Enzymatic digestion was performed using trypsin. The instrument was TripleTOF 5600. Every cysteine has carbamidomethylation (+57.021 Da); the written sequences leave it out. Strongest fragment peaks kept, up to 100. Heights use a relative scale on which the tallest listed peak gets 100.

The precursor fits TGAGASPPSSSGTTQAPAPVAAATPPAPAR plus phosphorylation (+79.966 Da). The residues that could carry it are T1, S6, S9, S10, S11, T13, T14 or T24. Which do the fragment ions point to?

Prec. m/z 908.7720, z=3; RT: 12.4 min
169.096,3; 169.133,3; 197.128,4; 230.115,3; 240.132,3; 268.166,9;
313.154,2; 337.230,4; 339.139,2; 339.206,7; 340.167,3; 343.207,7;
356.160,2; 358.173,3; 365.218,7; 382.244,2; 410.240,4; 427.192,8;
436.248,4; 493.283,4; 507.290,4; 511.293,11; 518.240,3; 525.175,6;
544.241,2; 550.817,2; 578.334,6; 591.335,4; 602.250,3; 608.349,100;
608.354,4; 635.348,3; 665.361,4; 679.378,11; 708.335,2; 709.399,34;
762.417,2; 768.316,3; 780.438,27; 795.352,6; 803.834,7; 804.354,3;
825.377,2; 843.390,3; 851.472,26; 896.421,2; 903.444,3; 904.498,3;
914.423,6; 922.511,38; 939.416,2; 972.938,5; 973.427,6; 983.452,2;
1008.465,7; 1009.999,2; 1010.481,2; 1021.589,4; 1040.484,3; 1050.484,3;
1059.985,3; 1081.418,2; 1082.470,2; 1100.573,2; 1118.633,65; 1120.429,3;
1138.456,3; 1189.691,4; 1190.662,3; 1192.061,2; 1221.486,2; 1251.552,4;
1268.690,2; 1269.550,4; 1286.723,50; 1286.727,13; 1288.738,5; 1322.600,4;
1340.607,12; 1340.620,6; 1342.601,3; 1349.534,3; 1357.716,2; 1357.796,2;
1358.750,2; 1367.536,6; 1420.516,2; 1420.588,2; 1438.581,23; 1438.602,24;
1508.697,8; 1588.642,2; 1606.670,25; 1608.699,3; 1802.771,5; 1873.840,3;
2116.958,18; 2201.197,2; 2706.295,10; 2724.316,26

Site = S6; peptide = TGAGAS(ph)PPSSSGTTQAPAPVAAATPPAPAR. Localization to S6 is in line with b6 at 525.175 and y24^2 at 1100.573; localization to S9 is not. What is seen for b6 at 525.175 and y24^2 at 1100.573 fits S6 and does not fit S10. It is S6, and not T1, that fits b3 at 230.115 and b5 at 358.173.

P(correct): 98%
What each peak is: 343.21 y3 +PAR, 511.29 y5 +PA, 608.35 y6 +P, 709.40 y7 +T, 780.44 y8 +A, 851.47 y9 +A, 922.51 y10 +A, 1021.59 y11 +V, 1118.63 y12 +P, 1189.69 y13 +A, 1286.72 y14 +P, 679.38 y15^2 +A, 1100.57 y24^2, 230.12 b3 +TGA, 358.17 b5 +GA, 525.18 b6 +S(ph), 1138.46 b13, 1367.54 b15 +TQ, 1438.58 b16 +A, 1606.67 b18 +PA, 1802.77 b20 +PV, 1873.84 b21 +A, 2116.96 b24 +AAT, 591.34 y6-NH3, 762.42 y8-H2O, 904.50 y10-H2O, 550.82 y12-H2O^2, 1268.69 y14-H2O, 635.35 y14-NH3^2, 340.17 b5-H2O, 427.19 b6-H3PO4, 708.34 b9-H3PO4, 795.35 b10-H3PO4, 939.42 b12-H3PO4, 1040.48 b13-H3PO4, 1120.43 b13-H2O, 1221.49 b14-H2O, 1269.55 b15-H3PO4, 1349.53 b15-H2O, 1340.61 b16-H3PO4, 1420.59 b16-H2O, 1508.70 b18-H3PO4, 1588.64 b18-H2O, 2724.32 prec, 169.10 AP internal, 169.13 PV-CO internal, 197.13 PV internal, 240.13 APA internal, 268.17 APV internal, 365.22 PAPV internal, 410.24 PVAAA internal, 507.29 PAPVAA internal